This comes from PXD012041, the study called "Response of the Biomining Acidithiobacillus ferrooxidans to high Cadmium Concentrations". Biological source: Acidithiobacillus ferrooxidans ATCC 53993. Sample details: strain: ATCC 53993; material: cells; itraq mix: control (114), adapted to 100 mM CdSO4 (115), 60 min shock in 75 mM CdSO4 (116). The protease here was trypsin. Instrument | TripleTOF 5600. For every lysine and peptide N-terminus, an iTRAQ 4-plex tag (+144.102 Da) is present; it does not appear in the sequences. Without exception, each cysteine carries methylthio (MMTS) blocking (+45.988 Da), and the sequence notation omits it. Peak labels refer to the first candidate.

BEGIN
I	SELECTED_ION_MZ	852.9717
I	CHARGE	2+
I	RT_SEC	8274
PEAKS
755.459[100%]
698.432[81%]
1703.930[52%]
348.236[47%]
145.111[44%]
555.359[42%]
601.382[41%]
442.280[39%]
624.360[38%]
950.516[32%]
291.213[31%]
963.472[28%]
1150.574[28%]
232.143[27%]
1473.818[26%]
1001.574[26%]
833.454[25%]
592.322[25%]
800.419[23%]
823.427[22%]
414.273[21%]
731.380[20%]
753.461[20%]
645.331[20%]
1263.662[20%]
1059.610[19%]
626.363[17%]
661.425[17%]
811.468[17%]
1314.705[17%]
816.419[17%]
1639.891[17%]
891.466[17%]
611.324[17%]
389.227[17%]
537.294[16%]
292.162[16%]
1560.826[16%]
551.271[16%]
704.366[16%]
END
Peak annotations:
y7 755.46
y6 698.43
y2 348.24
tag ion 145.11
b4 555.36
y5 601.38
b3 442.28
y1 291.21
y10 1150.57
b1 232.14
y13 1473.82
y9 1001.57
y11 1263.66
b5 704.37
Proposed peptide: SPILCFVGPPGVGK (very strong)
Molecular formula: C73[13C]6H129N17[15N]2O18S2 | Explained intensity: 50% | Cleavages seen: 9 of 13 | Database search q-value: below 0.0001 | From protein: Lon protease (lon-2, B7J6T4) | Residues: 359-372 | Taxon: Acidithiobacillus ferrooxidans